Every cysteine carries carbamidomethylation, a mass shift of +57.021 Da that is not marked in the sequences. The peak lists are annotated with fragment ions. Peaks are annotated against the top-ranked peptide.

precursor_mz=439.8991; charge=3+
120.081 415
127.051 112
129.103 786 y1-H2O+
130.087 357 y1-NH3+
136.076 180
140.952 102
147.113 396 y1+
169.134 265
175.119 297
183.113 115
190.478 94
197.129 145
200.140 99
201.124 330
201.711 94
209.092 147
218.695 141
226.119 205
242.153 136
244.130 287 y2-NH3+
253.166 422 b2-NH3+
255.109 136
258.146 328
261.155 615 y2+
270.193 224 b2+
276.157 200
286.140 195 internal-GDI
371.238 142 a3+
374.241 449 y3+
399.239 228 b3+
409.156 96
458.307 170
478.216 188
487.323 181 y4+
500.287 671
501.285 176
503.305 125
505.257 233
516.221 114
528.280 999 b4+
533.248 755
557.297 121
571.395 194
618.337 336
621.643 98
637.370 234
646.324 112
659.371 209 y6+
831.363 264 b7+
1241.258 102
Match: LREEMGDILNK
Posterior probability: 99%
Elemental formula: C55H96N16O19S
Calculated mass: 1316.6758 Da
Mass error: -0.3 ppm
Matched intensity: 44%
Bonds covered: 8 of 10
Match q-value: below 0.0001
Source protein: Signal recognition particle receptor FtsY (ftsY, B4EX04)
Position in protein: 386-396
Observed mass: 1316.675 Da

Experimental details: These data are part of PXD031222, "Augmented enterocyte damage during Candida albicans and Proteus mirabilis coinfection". Organisms in this study: Candida albicans and Proteus mirabilis HI4320. Conditions of this sample: strain: HI4320; medium: KBM cell culture medium; treatment: none (unconditioned medium); time: 5 h. Proteolytic enzyme: trypsin. Acquisition instrument: Q Exactive HF.